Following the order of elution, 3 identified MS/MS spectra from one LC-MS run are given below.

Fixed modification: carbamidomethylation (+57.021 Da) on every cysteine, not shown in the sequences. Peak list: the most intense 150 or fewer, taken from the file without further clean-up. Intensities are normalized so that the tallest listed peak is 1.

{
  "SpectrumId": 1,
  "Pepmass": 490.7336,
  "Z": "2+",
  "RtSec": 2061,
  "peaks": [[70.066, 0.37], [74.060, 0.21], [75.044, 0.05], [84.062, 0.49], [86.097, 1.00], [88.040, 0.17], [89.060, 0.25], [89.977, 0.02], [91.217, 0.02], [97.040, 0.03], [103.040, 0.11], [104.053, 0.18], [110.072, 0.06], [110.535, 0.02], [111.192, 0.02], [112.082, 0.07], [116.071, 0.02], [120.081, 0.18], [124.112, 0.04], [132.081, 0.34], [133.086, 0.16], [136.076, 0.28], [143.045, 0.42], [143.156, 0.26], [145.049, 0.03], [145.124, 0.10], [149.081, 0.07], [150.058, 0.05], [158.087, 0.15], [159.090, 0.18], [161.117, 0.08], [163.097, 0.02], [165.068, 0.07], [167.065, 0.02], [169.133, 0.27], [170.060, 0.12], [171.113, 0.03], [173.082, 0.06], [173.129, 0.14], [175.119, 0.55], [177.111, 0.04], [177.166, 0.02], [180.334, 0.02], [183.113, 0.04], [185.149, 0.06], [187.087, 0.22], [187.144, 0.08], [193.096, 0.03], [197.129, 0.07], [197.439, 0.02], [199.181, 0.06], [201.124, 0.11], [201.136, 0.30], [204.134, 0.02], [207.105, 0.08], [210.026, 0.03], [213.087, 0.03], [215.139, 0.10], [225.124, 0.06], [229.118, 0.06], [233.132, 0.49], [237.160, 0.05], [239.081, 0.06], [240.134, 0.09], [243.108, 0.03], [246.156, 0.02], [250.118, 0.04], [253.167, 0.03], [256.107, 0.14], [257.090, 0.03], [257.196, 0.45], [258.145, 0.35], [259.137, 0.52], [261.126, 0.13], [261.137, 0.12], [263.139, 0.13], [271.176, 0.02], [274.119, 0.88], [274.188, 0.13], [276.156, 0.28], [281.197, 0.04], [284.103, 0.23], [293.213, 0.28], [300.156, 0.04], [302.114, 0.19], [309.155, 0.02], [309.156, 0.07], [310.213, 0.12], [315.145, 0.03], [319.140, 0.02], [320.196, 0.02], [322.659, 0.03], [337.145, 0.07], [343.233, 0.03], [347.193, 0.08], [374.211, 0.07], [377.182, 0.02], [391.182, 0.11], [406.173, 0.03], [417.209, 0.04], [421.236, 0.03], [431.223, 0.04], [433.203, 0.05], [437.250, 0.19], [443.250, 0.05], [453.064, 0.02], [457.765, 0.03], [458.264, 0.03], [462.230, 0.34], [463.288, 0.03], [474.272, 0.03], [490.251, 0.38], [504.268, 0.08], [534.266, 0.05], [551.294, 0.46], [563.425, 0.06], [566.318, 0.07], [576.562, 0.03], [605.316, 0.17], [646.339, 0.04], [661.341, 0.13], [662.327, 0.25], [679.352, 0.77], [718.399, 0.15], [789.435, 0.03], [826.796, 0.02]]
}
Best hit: DWQNYVR - 99%
Fragment matches: [(88.04, "a1+"), (136.08, "imm Y"), (159.09, "imm W"), (175.12, "y1+"), (274.12, "a2+"), (274.19, "y2+"), (284.10, "b2-H2O+"), (302.11, "b2+"), (377.18, "internal NYV"), (406.17, "internal QNY"), (437.25, "y3+"), (534.27, "y4-NH3+"), (551.29, "y4+"), (662.33, "y5-NH3+"), (679.35, "y5+")]

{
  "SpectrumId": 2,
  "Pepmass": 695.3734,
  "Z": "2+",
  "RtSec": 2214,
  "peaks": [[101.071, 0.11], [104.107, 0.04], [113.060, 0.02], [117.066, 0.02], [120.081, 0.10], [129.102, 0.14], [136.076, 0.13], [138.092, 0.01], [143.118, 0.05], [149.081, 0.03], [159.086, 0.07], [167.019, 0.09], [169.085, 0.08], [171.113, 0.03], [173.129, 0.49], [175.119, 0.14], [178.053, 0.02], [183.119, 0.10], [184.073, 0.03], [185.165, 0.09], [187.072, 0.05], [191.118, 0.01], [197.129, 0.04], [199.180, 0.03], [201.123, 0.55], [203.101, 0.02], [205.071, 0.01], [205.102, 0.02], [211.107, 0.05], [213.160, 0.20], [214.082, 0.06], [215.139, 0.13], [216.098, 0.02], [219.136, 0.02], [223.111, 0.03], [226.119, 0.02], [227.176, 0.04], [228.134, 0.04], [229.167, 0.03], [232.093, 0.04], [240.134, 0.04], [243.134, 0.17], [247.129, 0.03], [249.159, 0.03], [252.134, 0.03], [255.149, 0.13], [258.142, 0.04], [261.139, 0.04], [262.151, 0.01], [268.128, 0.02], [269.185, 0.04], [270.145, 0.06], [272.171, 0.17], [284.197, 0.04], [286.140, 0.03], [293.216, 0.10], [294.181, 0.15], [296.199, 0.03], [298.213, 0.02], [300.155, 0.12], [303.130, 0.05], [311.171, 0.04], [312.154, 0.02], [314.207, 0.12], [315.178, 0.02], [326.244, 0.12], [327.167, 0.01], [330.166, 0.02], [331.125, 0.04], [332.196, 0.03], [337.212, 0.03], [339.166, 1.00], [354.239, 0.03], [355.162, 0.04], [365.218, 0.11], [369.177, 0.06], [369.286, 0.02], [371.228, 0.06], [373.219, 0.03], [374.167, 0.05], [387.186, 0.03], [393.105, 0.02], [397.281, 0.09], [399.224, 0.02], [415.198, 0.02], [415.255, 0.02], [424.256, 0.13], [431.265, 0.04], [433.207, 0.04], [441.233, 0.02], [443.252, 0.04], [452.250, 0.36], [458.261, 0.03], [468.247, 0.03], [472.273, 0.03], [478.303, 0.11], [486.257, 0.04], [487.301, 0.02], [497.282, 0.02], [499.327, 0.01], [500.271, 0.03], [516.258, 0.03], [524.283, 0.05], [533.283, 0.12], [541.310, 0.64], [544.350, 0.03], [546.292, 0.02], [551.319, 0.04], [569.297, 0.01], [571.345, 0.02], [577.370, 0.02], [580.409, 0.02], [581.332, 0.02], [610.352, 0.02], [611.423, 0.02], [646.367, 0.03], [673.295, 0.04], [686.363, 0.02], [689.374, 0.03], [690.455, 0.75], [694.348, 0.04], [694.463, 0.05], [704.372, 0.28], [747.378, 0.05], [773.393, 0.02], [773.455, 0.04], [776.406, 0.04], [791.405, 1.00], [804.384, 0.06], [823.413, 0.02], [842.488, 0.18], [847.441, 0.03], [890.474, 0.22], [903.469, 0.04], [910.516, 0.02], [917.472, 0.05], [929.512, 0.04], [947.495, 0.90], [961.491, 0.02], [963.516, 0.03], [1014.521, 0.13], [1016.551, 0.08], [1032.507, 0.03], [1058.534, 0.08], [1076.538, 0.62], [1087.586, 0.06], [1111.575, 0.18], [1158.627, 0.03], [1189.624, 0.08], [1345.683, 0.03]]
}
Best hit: SLIEGVSYPATPR - 99%
Fragment matches: [(136.08, "imm Y"), (173.13, "a2+"), (175.12, "y1+"), (187.07, "internal EG"), (199.18, "internal LI-CO"), (201.12, "b2+"), (215.14, "internal IE-CO"), (227.18, "internal LI"), (243.13, "internal IE"), (252.13, "internal PAT-H2O"), (268.13, "internal EGV-H2O"), (270.15, "internal PAT"), (272.17, "y2+"), (286.14, "internal EGV"), (296.20, "b3-H2O+"), (300.16, "internal IEG"), (314.21, "b3+"), (373.22, "y3+"), (399.22, "internal IEGV"), (415.26, "a4+"), (433.21, "internal YPAT"), (443.25, "b4+"), (472.27, "a5+"), (500.27, "b5+"), (524.28, "y5-NH3+"), (541.31, "y5+"), (581.33, "b6-H2O+"), (704.37, "y6+"), (773.39, "y7-H2O+"), (791.41, "y7+"), (890.47, "y8+"), (947.50, "y9+"), (1058.53, "y10-H2O+"), (1076.54, "y10+"), (1189.62, "y11+")]

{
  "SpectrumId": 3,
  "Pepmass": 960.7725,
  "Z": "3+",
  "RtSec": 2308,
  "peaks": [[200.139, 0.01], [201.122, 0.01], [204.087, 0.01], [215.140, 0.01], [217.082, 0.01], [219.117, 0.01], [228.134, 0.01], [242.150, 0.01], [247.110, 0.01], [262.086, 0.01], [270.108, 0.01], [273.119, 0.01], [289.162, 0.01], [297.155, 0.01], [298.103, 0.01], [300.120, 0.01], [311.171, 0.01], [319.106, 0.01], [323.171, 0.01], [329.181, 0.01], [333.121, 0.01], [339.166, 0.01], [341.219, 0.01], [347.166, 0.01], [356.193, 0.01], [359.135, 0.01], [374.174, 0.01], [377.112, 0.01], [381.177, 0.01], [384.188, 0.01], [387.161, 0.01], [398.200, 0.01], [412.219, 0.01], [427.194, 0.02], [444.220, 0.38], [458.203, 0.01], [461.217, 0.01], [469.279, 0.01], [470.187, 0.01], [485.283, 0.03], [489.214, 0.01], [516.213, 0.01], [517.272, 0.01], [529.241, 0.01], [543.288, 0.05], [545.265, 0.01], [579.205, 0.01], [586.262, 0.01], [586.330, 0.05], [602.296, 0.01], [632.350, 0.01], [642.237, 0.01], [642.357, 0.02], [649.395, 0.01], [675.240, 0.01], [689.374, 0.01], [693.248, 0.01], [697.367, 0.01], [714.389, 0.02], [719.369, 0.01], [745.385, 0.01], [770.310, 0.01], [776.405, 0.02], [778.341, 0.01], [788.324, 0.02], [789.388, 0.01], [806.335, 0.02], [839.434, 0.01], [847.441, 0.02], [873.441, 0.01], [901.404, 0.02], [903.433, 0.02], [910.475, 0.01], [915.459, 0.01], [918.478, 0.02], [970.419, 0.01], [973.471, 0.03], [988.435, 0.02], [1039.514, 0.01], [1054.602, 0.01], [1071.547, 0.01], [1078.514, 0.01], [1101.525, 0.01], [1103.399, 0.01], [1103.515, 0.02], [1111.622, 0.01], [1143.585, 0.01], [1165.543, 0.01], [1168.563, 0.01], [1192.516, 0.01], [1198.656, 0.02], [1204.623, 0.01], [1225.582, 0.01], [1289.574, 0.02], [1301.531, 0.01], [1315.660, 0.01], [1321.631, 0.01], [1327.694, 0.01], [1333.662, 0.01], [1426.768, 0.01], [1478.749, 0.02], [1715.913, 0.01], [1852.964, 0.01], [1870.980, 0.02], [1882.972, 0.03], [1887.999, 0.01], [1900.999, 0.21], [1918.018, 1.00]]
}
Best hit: TTDCTGGILSIQTDQGEEANM(+15.99)VVPGDR - 90%
Fragment matches: [(228.13, "internal GGI"), (270.11, "internal PGD"), (273.12, "y2-NH3+"), (300.12, "b3-H2O+"), (311.17, "internal SIQ-H2O"), (319.11, "internal CTG"), (329.18, "internal SIQ"), (333.12, "internal ANM(+15.99)"), (341.22, "internal GGIL"), (347.17, "y3+"), (377.11, "internal TDC"), (427.19, "y4-NH3+"), (444.22, "y4+"), (543.29, "y5+"), (579.21, "b5+"), (642.36, "y6+"), (675.24, "b7-H2O+"), (693.25, "b7+"), (778.34, "a8+"), (788.32, "b8-H2O+"), (789.39, "y7+"), (806.34, "b8+"), (839.43, "y8-CH4SO+"), (901.40, "b9-H2O+"), (903.43, "y8+"), (910.48, "y9-CH4SO+"), (988.44, "b10-H2O+"), (1039.51, "y10-CH4SO+"), (1101.53, "b11-H2O+"), (1103.52, "y10+"), (1168.56, "y11-CH4SO+"), (1225.58, "y12-CH4SO+"), (1289.57, "y12+")]

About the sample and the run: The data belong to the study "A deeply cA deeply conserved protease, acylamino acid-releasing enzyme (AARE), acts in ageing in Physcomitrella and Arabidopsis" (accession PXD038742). The study examines the role of acylamino acid-releasing enzymes (AARE), proteases acting on oxidized proteins, in plant ageing in the moss Physcomitrella and in Arabidopsis. Proteomics here covers immunoprecipitations of Citrine-tagged PpAARE isoforms from Physcomitrella protonema to identify the tagged protein and its interaction partners, including other AARE isoforms. Conditions of this sample: organism: Physcomitrella patens. Protease used: trypsin. Data were collected on Q Exactive.